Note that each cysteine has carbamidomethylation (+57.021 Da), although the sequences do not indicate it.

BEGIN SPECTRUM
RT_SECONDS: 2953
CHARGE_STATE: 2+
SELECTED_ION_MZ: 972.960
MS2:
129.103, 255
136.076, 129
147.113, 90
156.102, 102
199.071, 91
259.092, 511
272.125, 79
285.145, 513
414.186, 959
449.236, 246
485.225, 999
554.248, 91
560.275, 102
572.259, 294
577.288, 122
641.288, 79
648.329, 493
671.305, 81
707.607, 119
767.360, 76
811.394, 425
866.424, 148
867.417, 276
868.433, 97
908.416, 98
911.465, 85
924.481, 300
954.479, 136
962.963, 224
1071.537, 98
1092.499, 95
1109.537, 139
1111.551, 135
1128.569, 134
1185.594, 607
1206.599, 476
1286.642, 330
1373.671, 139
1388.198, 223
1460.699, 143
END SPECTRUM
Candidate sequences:
1. (+42.01)-LEEASSTGGFLYAQNSTK - near certain, 99%
Theoretical neutral mass: 1943.9113 Da | Cleavages seen: 15 of 17 | Organism: Homo sapiens | Observed mass: 1943.905 Da | Order not fixed by the main ion series: N15-T17
Peaks accounted for: y1 at 147.113 | y4 at 449.236 | y5 at 577.288 | y6 at 648.329 | y7 at 811.394 | y8 at 924.481 | y9 at 1071.537 | y10 at 1128.569 | y11 at 1185.594 | y12 at 1286.642 | y13 at 1373.671 | y14 at 1460.699 | b1 at 156.102 | b2 at 285.145 | b3 at 414.186 | b4 at 485.225 | b5 at 572.259 | y1-18 at 129.103 | y5-17 at 560.275 | y10-17 at 1111.551 | b5-18 at 554.248 | b6-18 at 641.288 | EE internal at 259.092 | Y immonium at 136.076

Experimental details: Origin (species): Homo sapiens. Ion dissociation was performed by HCD.